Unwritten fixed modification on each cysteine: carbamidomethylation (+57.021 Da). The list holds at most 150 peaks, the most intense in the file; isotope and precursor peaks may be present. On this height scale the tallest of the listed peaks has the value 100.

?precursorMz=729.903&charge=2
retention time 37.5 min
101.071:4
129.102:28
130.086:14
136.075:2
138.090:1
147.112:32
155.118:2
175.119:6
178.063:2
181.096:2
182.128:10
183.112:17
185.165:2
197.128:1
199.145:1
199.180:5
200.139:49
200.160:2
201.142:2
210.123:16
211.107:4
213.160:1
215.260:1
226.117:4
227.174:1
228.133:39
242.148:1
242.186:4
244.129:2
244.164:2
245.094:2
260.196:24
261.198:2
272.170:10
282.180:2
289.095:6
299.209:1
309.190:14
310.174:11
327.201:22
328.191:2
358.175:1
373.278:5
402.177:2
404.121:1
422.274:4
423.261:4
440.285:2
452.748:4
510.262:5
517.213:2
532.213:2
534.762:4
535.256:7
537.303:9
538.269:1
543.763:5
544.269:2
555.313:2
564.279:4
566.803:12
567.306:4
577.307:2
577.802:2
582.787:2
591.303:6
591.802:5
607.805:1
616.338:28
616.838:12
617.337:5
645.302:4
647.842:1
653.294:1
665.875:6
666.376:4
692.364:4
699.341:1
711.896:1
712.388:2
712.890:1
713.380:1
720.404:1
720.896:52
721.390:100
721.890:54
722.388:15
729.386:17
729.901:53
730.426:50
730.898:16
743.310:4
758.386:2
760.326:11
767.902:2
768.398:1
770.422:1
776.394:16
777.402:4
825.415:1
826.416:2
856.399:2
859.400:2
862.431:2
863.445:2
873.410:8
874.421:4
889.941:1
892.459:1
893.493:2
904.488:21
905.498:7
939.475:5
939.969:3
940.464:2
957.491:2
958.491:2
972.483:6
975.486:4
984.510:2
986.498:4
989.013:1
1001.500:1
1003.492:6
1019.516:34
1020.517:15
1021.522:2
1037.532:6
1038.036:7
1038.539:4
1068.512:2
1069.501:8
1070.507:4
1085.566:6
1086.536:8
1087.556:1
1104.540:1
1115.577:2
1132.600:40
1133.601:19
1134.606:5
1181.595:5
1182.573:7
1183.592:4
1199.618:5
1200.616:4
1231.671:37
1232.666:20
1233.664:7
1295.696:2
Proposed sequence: QVVLDKCNEIIK [0.99]
Chemical formula: C63H111N17O20S
Calculated mass: 1457.7912 Da
Intensity explained: 75%
Protein: Heat shock 70 kDa protein cognate 4 (100114493, A0A7M6UWG2)
Location: 568-579
Neutral mass: 1457.791 Da
Fragment ions: 147.112 -> y(1), 260.196 -> y(2), 373.278 -> y(3), 776.394 -> y(6), 904.488 -> y(7), 452.748 -> y(7)(2+), 1019.516 -> y(8), 510.262 -> y(8)(2+), 1132.600 -> y(9), 566.803 -> y(9)(2+), 1231.671 -> y(10), 616.338 -> y(10)(2+), 665.875 -> y(11)(2+), 228.133 -> b(2), 327.201 -> b(3), 440.285 -> b(4), 555.313 -> b(5), 543.763 -> b(9)(2+), 1199.618 -> b(10), 129.102 -> y(1)-H2O, 130.086 -> y(1)-NH3, 242.186 -> y(2)-H2O, 758.386 -> y(6)-H2O, 1001.500 -> y(8)-H2O, 1115.577 -> y(9)-NH3, 210.123 -> b(2)-H2O, 211.107 -> b(2)-NH3, 309.190 -> b(3)-H2O, 310.174 -> b(3)-NH3, 422.274 -> b(4)-H2O, 423.261 -> b(4)-NH3, 537.303 -> b(5)-H2O, 826.416 -> b(7)-NH3, 939.475 -> b(8)-H2O, 1068.512 -> b(9)-H2O, 1069.501 -> b(9)-NH3, 534.762 -> b(9)-H2O(2+), 535.256 -> b(9)-NH3(2+), 1181.595 -> b(10)-H2O, 1182.573 -> b(10)-NH3, 591.303 -> b(10)-H2O(2+), 647.842 -> b(11)-H2O(2+), 101.071 -> a(1), 200.139 -> a(2), 299.209 -> a(3), 720.896 -> parent-H2O(2+), 721.390 -> parent-NH3(2+), 729.901 -> parent(2+), 185.165 -> internal VL-CO, 199.145 -> internal VV, 199.180 -> internal II-CO, 213.160 -> internal VL, 227.174 -> internal II, 244.129 -> internal DK, 404.121 -> internal CNE, 532.213 -> internal KCNE, 201.142 -> a(2)+i, 261.198 -> y(2)+i, 544.269 -> b(9)(2+)+i, 567.306 -> y(9)(2+)+i, 591.802 -> b(10)-H2O(2+)+i, 616.838 -> y(10)(2+)+i, 617.337 -> y(10)(2+)+2i, 666.376 -> y(11)(2+)+i, 721.890 -> parent-NH3(2+)+i, 722.388 -> parent-NH3(2+)+2i, 777.402 -> y(6)+i, 905.498 -> y(7)+i, 1020.517 -> y(8)+i, 1021.522 -> y(8)+2i, 1070.507 -> b(9)-NH3+i, 1133.601 -> y(9)+i, 1134.606 -> y(9)+2i, 1200.616 -> b(10)+i, 1232.666 -> y(10)+i, 1233.664 -> y(10)+2i

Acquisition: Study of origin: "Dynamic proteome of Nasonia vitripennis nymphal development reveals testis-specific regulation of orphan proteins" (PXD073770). The sample under study is from Nasonia vitripennis. The protein sample was treated with trypsin for digestion. Measured on Q Exactive HF.